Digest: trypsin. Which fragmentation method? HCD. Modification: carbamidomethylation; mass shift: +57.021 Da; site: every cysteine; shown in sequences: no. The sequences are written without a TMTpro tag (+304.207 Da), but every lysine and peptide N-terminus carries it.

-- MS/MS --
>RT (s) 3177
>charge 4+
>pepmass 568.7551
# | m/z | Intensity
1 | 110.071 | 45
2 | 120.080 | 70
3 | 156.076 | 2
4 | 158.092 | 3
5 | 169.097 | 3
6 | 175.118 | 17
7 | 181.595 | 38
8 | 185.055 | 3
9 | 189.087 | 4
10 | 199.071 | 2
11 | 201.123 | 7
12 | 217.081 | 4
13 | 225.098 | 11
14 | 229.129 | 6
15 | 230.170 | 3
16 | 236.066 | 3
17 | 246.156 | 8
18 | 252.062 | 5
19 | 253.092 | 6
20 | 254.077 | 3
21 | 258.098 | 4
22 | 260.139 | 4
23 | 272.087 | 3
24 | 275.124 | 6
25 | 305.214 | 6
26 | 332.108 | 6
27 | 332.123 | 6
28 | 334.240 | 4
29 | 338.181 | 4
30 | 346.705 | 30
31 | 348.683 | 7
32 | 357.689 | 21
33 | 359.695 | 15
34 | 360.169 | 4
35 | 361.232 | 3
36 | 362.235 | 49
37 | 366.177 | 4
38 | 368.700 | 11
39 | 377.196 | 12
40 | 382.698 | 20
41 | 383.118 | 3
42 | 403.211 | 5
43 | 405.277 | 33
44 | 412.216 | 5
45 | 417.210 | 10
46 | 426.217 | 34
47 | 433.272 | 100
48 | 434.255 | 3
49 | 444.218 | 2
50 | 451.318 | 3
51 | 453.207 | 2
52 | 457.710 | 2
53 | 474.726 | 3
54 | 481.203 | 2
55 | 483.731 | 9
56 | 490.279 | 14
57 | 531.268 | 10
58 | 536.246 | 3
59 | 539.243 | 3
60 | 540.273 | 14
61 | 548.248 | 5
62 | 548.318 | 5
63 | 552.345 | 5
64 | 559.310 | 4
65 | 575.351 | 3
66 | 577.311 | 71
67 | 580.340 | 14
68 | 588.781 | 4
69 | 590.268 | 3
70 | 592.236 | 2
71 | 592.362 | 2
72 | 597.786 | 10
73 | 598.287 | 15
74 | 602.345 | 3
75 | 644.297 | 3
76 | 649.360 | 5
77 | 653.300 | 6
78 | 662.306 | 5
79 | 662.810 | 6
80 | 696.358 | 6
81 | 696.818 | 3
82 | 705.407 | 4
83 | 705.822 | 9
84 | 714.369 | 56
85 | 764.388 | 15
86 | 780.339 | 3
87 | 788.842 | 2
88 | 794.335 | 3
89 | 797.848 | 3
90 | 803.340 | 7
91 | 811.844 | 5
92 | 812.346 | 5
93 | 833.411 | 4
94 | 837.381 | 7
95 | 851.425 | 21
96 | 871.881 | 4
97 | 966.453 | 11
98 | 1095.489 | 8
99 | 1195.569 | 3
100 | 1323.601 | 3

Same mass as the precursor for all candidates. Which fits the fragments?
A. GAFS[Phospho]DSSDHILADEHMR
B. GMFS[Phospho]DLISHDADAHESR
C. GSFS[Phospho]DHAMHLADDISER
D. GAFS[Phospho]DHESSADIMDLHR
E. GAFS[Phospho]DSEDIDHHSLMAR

The answer is E. Matching b and y ions: 7 for A, 2 for B, 2 for C, 5 for D and 19 for E.

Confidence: fairly high
Fragment assignments: 110.071 (H immonium); 120.080 (F immonium); 158.092 (y1-NH3); 175.118 (y1); 189.087 (int. SE-CO); 199.071 (int. SE-H2O); 201.123 (int. SL); 217.081 (int. SE); 225.098 (int. HS); 229.129 (y2-NH3); 246.156 (y2); 253.092 (int. DH); 275.124 (int. HH); 305.214 (intact tag); 332.108 (int. DSE); 334.240 (a1); 338.181 (int. HSL); 348.683 (y6-H2O^2); 357.689 (y6^2); 360.169 (y3-NH3); 362.235 (b1); 366.177 (int. IDH); 377.196 (y3); 405.277 (a2); 417.210 (y7-H2O^2); 426.217 (y7^2); 433.272 (b2); 474.726 (y8-H2O^2); 481.203 (int. DIDH); 483.731 (y8^2); 490.279 (y4); 531.268 (y9-H2O^2); 540.273 (y9^2); 552.345 (a3); 577.311 (y5); 580.340 (b3); 588.781 (y10-H2O^2); 597.786 (y10^2); 598.287 (y10^2+i); 649.360 (b4-H3PO4); 653.300 (y11-H2O^2); 662.306 (y11^2); 662.810 (y11^2+i); 696.358 (y6-H2O); 696.818 (y12-H2O^2); 705.822 (y12^2); 714.369 (y6); 764.388 (b5-H3PO4); 797.848 (y14-H3PO4^2); 833.411 (y7-H2O); 851.425 (y7); 966.453 (y8); 1095.489 (b8-H3PO4); 1323.601 (y11)